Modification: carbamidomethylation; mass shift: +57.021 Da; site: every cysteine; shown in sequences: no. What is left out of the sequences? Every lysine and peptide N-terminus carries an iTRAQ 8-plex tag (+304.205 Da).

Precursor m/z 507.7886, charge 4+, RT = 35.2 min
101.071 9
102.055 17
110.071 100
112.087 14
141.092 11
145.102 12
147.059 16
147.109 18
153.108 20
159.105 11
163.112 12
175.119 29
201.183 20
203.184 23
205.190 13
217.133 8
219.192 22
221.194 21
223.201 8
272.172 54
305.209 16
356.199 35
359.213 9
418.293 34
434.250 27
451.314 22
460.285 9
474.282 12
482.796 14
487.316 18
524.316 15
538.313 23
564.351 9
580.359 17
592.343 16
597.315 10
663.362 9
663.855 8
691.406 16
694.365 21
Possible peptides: {"EIRPFQLEPGREPR": "99%"}
PTMs: only the fixed ones | Formula: C83[13C]7H146N27[15N]O25 | Mass error: +1.7 ppm | Matched intensity: 32% | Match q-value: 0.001 | Measured neutral mass: 2027.125 Da | Stretches of unproven order: I2-F5, L7-E8, P9-E12
Fragment ions:
Imm-Q	101.071
Imm-E	102.055
Imm-R-NH3	112.087
y1	175.119
y2	272.172
y6^2+	356.199
b1	434.250
b5^2+	474.282
b6^2+	538.313
y5-NH3	597.315
y6-NH3	694.365

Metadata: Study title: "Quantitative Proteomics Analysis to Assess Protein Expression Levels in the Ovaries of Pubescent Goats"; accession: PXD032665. Origin (species): Capra hircus. Ovarian proteins extracted, trypsin digested, iTRAQ labelled and pooled; Easy-nLC 1200 C18 nano-LC (60 min gradient) coupled to Orbitrap Exploris 480, nano-ESI positive, data-dependent acquisition with HCD. Recorded for this sample: strain: Anhui white goat; material: ovary; itraq mix: prepubertal and pubertal ovaries. Proteins were subjected to digestion with trypsin.